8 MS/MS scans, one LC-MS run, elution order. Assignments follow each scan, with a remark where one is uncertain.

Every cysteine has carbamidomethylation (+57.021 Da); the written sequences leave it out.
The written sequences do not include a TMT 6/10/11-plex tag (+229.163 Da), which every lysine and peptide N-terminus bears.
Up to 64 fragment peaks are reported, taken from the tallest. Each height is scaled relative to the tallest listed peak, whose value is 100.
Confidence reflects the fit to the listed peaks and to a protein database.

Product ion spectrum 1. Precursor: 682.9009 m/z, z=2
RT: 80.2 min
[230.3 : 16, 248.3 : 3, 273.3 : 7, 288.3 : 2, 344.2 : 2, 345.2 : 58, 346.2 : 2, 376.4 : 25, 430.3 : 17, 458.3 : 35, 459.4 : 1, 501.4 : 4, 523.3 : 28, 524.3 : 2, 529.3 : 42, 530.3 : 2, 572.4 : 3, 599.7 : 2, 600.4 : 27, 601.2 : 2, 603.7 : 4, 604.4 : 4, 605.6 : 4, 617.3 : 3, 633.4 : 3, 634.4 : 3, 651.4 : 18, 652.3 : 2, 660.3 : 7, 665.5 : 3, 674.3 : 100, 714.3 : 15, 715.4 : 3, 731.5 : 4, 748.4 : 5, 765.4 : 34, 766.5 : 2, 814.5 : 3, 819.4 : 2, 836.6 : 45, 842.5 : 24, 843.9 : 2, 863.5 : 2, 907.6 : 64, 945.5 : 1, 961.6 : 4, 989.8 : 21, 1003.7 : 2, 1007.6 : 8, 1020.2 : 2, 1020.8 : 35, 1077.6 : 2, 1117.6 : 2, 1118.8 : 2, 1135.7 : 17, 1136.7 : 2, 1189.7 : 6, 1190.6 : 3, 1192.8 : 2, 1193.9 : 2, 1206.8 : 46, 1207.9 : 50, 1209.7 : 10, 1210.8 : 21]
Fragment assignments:
- y1, 376.4
- y2, 523.3
- y3, 651.4
- y4, 765.4
- y5, 836.6
- y6, 907.6
- y7, 1020.8
- b1, 345.2
- b2, 458.3
- b3, 529.3
- b4, 600.4
- b5, 714.3
- b6, 842.5
- y3-H2O, 633.4
- y3-NH3, 634.4
- y4-NH3, 748.4
- a2, 430.3
- a3, 501.4
- a4, 572.4
- a6, 814.5
- a7, 961.6
- parent-H2O(2+), 674.3
- b2 isotope, 459.4
- y2 isotope, 524.3
- b3 isotope, 530.3
- b4 isotope, 601.2
- y3 isotope, 652.3
- b5 isotope, 715.4
- y4 isotope, 766.5
Match: DIAANQFK
Conf.: confident

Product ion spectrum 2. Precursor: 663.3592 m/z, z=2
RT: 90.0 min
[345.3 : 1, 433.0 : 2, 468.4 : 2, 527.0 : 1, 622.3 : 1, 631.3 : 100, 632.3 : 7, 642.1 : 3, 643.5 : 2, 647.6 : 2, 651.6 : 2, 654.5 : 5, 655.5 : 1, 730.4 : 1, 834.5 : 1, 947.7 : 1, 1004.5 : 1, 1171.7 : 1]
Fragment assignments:
- b7, 947.7
Match: DVGGLYLGM[Oxidation]R
Conf.: probable

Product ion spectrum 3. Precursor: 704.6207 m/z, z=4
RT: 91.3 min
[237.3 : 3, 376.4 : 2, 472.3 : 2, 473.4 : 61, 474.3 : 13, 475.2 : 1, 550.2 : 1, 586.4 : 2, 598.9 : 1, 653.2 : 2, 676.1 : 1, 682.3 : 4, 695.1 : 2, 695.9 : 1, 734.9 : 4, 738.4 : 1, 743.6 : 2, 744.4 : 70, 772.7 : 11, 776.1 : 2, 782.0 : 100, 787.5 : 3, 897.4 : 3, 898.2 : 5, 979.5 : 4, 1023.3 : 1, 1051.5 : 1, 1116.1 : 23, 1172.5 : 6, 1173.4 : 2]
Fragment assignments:
- y2, 473.4
- y2(2+), 237.3
- y5, 772.7
- b13(2+), 787.5
- b15(2+), 897.4
- b17(3+), 682.3
- b19(3+), 744.4
- b20(2+), 1172.5
- b20(3+), 782.0
- y2 isotope, 474.3
Match: ANEHCLLAGGHAIGYYSGEIPK
Conf.: probable

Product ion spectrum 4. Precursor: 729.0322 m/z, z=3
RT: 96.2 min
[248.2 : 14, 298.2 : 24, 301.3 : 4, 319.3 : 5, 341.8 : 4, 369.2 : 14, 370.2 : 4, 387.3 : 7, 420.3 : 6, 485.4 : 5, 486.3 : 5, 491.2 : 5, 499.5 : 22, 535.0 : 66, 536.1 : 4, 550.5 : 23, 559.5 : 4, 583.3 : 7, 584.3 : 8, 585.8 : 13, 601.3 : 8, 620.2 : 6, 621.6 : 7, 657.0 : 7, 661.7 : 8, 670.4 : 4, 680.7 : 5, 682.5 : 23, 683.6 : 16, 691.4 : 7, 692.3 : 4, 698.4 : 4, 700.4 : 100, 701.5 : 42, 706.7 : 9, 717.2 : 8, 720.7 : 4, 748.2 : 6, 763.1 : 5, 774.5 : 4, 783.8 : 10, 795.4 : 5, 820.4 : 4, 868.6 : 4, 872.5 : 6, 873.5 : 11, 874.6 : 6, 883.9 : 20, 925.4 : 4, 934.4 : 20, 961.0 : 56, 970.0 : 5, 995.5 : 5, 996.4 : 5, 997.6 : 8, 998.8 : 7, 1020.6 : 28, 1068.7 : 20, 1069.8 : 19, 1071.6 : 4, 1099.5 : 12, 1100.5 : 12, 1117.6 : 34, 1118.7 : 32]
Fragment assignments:
- y2, 248.2
- y3, 319.3
- y4, 420.3
- y7, 691.4
- y8, 820.4
- y11, 1117.6
- b5, 601.3
- b6, 700.4
- b8, 868.6
- b9, 997.6
- b9(2+), 499.5
- b10, 1068.7
- b10(2+), 535.0
- b15(2+), 783.8
- b17(2+), 883.9
- y9-H2O, 873.5
- b6-H2O, 682.5
- b15-H2O(2+), 774.5
- y7 isotope, 692.3
- b6 isotope, 701.5
- y9-H2O isotope, 874.6
Match: AAAASVPAEAPEAEAEATATQ
Conf.: confident

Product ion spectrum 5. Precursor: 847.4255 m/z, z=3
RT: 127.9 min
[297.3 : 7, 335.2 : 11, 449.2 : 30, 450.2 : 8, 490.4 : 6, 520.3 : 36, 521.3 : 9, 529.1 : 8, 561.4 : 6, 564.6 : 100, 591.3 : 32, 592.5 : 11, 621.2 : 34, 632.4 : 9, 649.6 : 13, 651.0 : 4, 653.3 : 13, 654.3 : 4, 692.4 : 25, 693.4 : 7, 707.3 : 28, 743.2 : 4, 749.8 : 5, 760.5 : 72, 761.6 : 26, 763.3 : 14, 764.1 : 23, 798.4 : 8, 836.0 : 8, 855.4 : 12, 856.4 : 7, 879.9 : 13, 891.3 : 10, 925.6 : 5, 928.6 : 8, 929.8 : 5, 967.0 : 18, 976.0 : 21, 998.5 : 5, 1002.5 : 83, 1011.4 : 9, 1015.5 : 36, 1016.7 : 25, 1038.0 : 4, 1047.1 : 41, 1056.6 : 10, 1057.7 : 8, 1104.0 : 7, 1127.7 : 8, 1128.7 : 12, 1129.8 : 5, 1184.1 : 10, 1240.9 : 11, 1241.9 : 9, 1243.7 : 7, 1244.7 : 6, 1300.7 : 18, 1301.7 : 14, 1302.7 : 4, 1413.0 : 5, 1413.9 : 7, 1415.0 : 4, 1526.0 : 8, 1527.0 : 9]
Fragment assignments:
- y2, 335.2
- y3, 449.2
- y4, 520.3
- y5, 591.3
- y6, 692.4
- y7, 855.4
- y8, 1015.5
- y9, 1128.7
- y10, 1243.7
- y11, 1300.7
- y11(2+), 651.0
- y12(2+), 707.3
- y16(2+), 891.3
- b2, 490.4
- b3, 561.4
- b4, 632.4
- b5, 760.5
- b7, 928.6
- b8, 1056.6
- b9, 1127.7
- b10, 1240.9
- b10(2+), 621.2
- b11(2+), 649.6
- b12, 1413.0
- b13, 1526.0
- b16(2+), 976.0
- b17(2+), 1011.4
- y8-NH3, 998.5
- b9(2+) or y9(2+), 564.6
- y3 isotope, 450.2
- y4 isotope, 521.3
- y5 isotope, 592.5
- y6 isotope, 693.4
- b5 isotope, 761.6
- y7 isotope, 856.4
- b7 isotope, 929.8
- y8 isotope, 1016.7
- b8 isotope, 1057.7
- y9 isotope, 1129.8
- b10 isotope, 1241.9
- y10 isotope, 1244.7
- y11 isotope, 1301.7
- b13 isotope, 1527.0
Match: FIAAQPAQALGDICYTAANCR
Conf.: confident

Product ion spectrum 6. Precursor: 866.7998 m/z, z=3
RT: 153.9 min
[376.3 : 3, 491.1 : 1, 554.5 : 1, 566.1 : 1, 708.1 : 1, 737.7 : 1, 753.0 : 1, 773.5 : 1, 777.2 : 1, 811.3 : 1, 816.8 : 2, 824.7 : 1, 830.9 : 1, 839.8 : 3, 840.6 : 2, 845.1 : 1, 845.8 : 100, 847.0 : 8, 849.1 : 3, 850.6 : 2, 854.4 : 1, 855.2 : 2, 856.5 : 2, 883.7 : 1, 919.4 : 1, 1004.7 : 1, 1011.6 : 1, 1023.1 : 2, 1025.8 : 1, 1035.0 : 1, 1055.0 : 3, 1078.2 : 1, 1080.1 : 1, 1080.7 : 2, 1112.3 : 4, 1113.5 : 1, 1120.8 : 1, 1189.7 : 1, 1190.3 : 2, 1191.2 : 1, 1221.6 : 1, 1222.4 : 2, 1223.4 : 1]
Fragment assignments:
- y1, 376.3
- b17(2+), 1055.0
- y13-H2O(2+), 845.8
Match: ETANM[Oxidation]VSFLTEVVGIRDDK
Conf.: probable

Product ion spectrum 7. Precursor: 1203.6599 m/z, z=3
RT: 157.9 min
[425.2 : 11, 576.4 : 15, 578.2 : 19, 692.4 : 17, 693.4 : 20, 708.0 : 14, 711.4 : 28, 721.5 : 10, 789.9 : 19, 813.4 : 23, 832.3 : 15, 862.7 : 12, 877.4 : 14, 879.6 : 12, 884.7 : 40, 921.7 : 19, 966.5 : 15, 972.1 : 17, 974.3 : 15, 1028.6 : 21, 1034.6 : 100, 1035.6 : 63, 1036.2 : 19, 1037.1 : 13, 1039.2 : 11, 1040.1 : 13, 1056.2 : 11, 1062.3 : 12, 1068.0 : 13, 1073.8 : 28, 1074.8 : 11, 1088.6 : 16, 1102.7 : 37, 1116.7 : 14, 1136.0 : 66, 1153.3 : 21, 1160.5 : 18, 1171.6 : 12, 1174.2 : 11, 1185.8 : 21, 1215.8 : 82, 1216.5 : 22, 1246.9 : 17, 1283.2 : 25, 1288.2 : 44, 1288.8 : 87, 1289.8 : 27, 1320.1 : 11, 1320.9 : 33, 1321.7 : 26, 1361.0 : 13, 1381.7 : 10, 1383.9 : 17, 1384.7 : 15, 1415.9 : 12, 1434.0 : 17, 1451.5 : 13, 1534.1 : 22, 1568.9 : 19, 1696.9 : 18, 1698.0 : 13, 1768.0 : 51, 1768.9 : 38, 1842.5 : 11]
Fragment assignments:
- y4, 711.4
- y7, 1034.6
- y8, 1136.0
- y10, 1320.9
- y11, 1434.0
- y15(2+), 921.7
- b6, 813.4
- b8, 1102.7
- b9, 1215.8
- b11, 1383.9
- b13, 1568.9
- b14, 1696.9
- b15, 1768.0
- b15(2+), 884.7
- b18(2+), 1039.2
- b19(2+), 1088.6
- b23(2+), 1288.2
- y4-H2O, 693.4
- y11-H2O, 1415.9
- y7 isotope, 1035.6
- y10 isotope, 1321.7
- b14 isotope, 1698.0
- b15 isotope, 1768.9
Match: GAQVVECELPAGQQAPLVVLGQTPLLGM[Oxidation]MK
Conf.: possible
Close rivals: GAQVVECELPAGQQAPLVVLGQTPLLGMM[Oxidation]K, possible
The site of the modification is ambiguous.

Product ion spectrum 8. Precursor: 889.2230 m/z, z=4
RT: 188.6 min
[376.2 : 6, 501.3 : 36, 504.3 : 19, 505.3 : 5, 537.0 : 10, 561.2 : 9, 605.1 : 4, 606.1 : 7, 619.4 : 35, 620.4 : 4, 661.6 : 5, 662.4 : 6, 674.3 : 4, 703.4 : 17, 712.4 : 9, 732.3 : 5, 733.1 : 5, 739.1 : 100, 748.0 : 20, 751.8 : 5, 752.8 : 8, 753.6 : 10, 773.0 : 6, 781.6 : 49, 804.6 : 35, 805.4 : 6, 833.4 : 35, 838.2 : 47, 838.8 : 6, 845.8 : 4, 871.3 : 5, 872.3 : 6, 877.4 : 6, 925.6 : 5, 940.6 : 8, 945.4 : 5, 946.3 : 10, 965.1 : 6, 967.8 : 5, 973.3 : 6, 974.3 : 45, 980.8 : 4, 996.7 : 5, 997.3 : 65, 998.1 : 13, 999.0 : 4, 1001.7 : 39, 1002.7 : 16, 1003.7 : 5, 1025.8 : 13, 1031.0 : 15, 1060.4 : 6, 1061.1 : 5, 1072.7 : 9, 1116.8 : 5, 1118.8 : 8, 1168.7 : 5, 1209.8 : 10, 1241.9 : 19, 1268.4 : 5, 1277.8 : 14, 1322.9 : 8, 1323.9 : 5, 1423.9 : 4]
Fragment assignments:
- y1, 376.2
- y2, 504.3
- y3, 619.4
- y5, 833.4
- y7, 1001.7
- y8, 1072.7
- y8(2+), 537.0
- y12(2+), 752.8
- y13(2+), 781.6
- y14(2+), 838.2
- y17(2+), 974.3
- y18(2+), 1031.0
- y20(2+), 1116.8
- b9, 1423.9
- b9(2+), 712.4
- b10(2+), 748.0
- b11(2+), 804.6
- b14(2+), 940.6
- b15(2+), 997.3
- b16(2+), 1025.8
- b17(2+), 1061.1
- b18(2+), 1118.8
- b20(2+), 1241.9
- y17-H2O(2+), 965.1
- a2 or y7(2+), 501.3
- y2 isotope, 505.3
- y3 isotope, 620.4
- y7 isotope, 1002.7
Match: WIECDYIITALGSQIGADVFAPATIDQK
Conf.: confident

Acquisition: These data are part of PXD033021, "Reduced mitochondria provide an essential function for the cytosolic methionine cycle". organism=Paratrimastix pyriformis. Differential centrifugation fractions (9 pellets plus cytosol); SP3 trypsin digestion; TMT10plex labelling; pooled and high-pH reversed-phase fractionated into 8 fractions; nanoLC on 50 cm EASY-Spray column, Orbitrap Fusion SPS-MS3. Experimental condition: material: cells; tmt channels: differential centrifugation subcellular fractions (LOPIT). The digesting enzyme was trypsin. MS instrument: Orbitrap Fusion | fragmentation: CID. Fragment masses are of low resolution, good to about 0.5 m/z.